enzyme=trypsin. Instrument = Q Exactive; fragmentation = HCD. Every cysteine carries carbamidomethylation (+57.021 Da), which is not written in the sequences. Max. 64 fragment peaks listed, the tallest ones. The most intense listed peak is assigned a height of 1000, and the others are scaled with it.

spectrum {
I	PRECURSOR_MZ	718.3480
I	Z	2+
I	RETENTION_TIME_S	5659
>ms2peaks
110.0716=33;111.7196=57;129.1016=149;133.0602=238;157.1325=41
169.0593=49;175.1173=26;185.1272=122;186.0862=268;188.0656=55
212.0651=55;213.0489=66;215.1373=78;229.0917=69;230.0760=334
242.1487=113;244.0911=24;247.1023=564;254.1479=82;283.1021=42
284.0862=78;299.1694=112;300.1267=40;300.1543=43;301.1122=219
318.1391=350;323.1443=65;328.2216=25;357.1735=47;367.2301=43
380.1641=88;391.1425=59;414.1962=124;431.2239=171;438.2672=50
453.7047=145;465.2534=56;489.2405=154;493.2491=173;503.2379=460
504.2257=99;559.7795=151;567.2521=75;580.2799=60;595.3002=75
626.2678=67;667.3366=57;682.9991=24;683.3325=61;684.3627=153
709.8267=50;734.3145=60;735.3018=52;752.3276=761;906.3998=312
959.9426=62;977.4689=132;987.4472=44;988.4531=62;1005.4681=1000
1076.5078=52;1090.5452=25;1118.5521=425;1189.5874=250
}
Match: ANHGISGDPGVIANN
Est. probability: 99%
Formula: C59H94N20O22
Monoisotopic mass: 1434.6852 Da
Backbone bonds with an ion: 11 of 14
Precursor neutral mass: 1434.681 Da
Residues the ladder does not order: A1-N2, G7-D8, P9-G10
What each peak is: 133.0602 y_1, 247.1023 y_2, 318.1391 y_3, 431.2239 y_4, 684.3627 y_7, 186.0862 b_2, 323.1443 b_3, 380.1641 b_4, 493.2491 b_5, 580.2799 b_6, 752.3276 b_8, 906.3998 b_10, 453.7047 b_10^2+, 1005.4681 b_11, 503.2379 b_11^2+, 1118.5521 b_12, 559.7795 b_12^2+, 1189.5874 b_13, 595.3002 b_13^2+, 229.0917 y_2-H2O, 230.0760 y_2-NH3, 300.1267 y_3-H2O, 301.1122 y_3-NH3, 414.1962 y_4-NH3, 667.3366 y_7-NH3, 169.0593 b_2-NH3, 734.3145 b_8-H2O, 735.3018 b_8-NH3, 465.2534 a_5, 977.4689 a_11, 709.8267 parent-NH3^2+, 157.1325 internal IA-CO, 185.1272 internal IA, 254.1479 internal PGV, 299.1694 internal IAN, 367.2301 internal PGVI, 438.2672 internal PGVIA, 110.0716 immonium H